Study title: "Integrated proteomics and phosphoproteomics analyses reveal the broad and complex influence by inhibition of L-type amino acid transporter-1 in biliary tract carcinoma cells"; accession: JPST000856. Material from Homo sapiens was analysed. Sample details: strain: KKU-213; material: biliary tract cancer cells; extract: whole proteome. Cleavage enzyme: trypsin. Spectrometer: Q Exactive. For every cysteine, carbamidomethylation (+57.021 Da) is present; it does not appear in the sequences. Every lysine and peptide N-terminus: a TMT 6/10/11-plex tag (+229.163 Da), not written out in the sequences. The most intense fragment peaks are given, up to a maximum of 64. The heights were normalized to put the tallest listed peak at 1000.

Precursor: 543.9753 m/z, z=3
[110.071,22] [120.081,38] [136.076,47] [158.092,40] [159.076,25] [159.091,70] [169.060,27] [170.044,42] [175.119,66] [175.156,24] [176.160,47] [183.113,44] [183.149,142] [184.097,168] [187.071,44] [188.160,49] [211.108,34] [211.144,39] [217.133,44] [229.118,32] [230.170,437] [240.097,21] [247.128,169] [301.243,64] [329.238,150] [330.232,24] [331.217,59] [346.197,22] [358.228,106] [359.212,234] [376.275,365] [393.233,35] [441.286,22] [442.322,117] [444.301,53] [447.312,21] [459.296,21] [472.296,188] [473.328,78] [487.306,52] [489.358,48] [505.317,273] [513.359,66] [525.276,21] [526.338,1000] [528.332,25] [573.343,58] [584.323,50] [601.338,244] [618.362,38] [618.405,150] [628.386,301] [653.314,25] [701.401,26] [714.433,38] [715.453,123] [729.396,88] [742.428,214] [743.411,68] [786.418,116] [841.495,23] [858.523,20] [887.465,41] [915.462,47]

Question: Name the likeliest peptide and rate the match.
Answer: ELEQGEPLEK
Probability correct: 99%
Close rivals: none in contention

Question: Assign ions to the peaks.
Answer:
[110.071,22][?] [120.081,38][?] [136.076,47][?] [158.092,40][?] [159.076,25][?] [159.091,70][?] [169.060,27][?] [170.044,42][?] [175.119,66][?] [175.156,24][?] [176.160,47][?] [183.113,44][?] [183.149,142][?] [184.097,168][?] [187.071,44][?] [188.160,49][?] [211.108,34][?] [211.144,39][?] [217.133,44][?] [229.118,32][?] [230.170,437][tag ion] [240.097,21][?] [247.128,169][?] [301.243,64][?] [329.238,150][?] [330.232,24][?] [331.217,59][a_1] [346.197,22][?] [358.228,106][y_4++] [359.212,234][b_1] [376.275,365][y_1] [393.233,35][?] [441.286,22][?] [442.322,117][?] [444.301,53][a_2] [447.312,21][?] [459.296,21][?] [472.296,188][b_2] [473.328,78][?] [487.306,52][y_2-H2O] [489.358,48][?] [505.317,273][y_2] [513.359,66][?] [525.276,21][?] [526.338,1000][?] [528.332,25][?] [573.343,58][a_3] [584.323,50][?] [601.338,244][b_3] [618.362,38][?] [618.405,150][y_3] [628.386,301][?] [653.314,25][?] [701.401,26][a_4] [714.433,38][?] [715.453,123][y_4] [729.396,88][b_4] [742.428,214][?] [743.411,68][?] [786.418,116][b_5] [841.495,23][?] [858.523,20][?] [887.465,41][a_6] [915.462,47][b_6]

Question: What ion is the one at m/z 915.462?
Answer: The ion b_6 accounts for m/z 915.462: the first 6 residues (ELEQGE), charge 1+.

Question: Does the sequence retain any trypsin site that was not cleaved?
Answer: Missed sites: 0.

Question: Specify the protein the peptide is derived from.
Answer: Fermitin family homolog 1 (FERMT1, Q9BQL6), residues 408 to 417.

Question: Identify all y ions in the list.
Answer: y1, y2, y3 and y4.